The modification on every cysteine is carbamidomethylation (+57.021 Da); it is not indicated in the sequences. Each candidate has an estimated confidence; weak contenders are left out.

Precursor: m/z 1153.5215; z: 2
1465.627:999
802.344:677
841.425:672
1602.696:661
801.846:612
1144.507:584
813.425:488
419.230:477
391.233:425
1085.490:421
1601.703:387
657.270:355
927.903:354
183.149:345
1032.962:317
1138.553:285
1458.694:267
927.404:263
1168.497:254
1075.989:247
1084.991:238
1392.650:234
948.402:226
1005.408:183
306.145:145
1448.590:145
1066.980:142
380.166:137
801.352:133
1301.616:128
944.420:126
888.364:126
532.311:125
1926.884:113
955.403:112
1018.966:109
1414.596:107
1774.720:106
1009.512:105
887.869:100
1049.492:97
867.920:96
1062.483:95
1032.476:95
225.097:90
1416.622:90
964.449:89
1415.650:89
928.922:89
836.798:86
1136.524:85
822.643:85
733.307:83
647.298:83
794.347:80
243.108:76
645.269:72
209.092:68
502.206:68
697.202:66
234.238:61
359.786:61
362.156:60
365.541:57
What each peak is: 243.11: y2 | 380.17: y3 | 657.27: y6 | 794.35: y7 | 948.40: y9 | 1168.50: y11 | 1465.63: y14 | 733.31: y14^2 | 1602.70: y15 | 801.85: y15^2 | 1774.72: y17 | 887.87: y17^2 | 944.42: y18^2 | 1049.49: y20^2 | 209.09: b2 | 306.15: b3 | 419.23: b4 | 532.31: b5 | 841.43: b8 | 1009.51: b10 | 1138.55: b11 | 1301.62: b12 | 1415.65: b14 | 1926.88: b19 | 1032.48: b20^2 | 1075.99: b21^2 | 225.10: y2-18 | 362.16: y3-18 | 1066.98: b21-18^2 | 391.23: a4 | 813.43: a8 | 1144.51: precursor-18^2 | 802.34: y15^2 isotope | 888.36: y17^2 isotope
Match: (pyro)-QPPLLGDHPAEYGGPHGGYHSH
Assignment confidence: high, 99%
Next best: n/a
Modifications: cyclisation to pyroglutamate on the N-terminus
Elemental formula: C104H140N30O31
Calculated mass: 2305.0301 Da
Intensity explained: 65%
Source protein: Heterogeneous nuclear ribonucleoprotein L (HNRNPL, P14866)
Organism: Homo sapiens
Observed mass: 2305.028 Da
Order not shown by the fragments: Q1-P2, G6-D7, P9-A10, G17-Y19

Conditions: This one is from Homo sapiens. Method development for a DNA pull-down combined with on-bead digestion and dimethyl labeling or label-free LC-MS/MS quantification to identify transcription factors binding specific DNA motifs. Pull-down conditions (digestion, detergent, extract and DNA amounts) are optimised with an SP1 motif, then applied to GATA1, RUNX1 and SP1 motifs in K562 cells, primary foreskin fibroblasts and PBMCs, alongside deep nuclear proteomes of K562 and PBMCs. Sample conditions: strain: K562; treatment: none (nuclear proteome); extract: nuclear extract, FASP digest; method: label-free, SAX fractionation; fraction: SAX pH 6. Fragmentation used: HCD.